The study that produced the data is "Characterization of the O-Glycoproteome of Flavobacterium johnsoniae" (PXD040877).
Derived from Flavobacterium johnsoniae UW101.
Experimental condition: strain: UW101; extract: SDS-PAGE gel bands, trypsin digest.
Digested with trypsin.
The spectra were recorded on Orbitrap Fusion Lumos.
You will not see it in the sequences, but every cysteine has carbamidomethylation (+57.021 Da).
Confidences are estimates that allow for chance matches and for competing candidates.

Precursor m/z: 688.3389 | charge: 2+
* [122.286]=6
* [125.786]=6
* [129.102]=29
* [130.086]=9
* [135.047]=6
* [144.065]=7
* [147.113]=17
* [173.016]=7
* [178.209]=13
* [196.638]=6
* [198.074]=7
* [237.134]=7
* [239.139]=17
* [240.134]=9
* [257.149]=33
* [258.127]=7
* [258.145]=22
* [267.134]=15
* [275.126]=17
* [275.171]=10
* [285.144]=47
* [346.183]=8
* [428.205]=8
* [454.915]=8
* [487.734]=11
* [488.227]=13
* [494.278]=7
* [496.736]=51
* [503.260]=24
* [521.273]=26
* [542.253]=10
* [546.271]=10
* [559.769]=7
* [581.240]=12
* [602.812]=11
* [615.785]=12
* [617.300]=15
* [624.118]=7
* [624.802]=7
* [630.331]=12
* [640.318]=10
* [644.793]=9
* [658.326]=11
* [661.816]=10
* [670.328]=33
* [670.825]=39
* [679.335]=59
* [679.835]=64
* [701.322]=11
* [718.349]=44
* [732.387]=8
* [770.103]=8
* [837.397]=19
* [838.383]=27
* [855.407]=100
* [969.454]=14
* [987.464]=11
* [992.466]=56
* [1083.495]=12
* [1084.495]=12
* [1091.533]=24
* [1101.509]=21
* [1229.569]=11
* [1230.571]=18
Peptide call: (ac)-ELVHHTNNNQK, highly likely
Mods: acetylation on the N-terminus
Monoisotopic mass: 1374.6640 Da
Error: -0.6 ppm
Intensity explained: 77%
Bonds covered: 10 of 10
Source protein: YD repeat protein (Fjoh_0606, A5FMC0)
Location: 2393-2403
Protein's organism: Flavobacterium johnsoniae
Neutral mass: 1374.663 Da
Peak annotations: {"y7": 855.407, "precursor-18^2 13C": 679.835, "precursor-18^2": 679.335, "y8": 992.466, "y8^2": 496.736, "b2": 285.144, "y6": 718.349, "a2": 257.149, "y1-18": 129.102, "y7-17": 838.383, "b4": 521.273, "y4": 503.260, "y9": 1091.533, "y2-17": 258.145, "b9": 1101.509, "y7-18": 837.397, "y1": 147.113, "HH internal": 275.126, "b2-18": 267.134, "y5": 617.300, "b8-18": 969.454, "y8-17^2": 488.227, "a5": 630.331, "b9-18": 1083.495, "b9-18 13C": 1084.495, "y10^2": 602.812, "b10": 1229.569, "y6-17": 701.322, "b8": 987.464, "b5": 658.326, "y8-18^2": 487.734, "y2": 275.171, "b5-18": 640.318, "y9^2": 546.271, "b9-18^2": 542.253, "y1-17": 130.086, "y7^2": 428.205, "VH internal": 237.134, "a1": 144.065}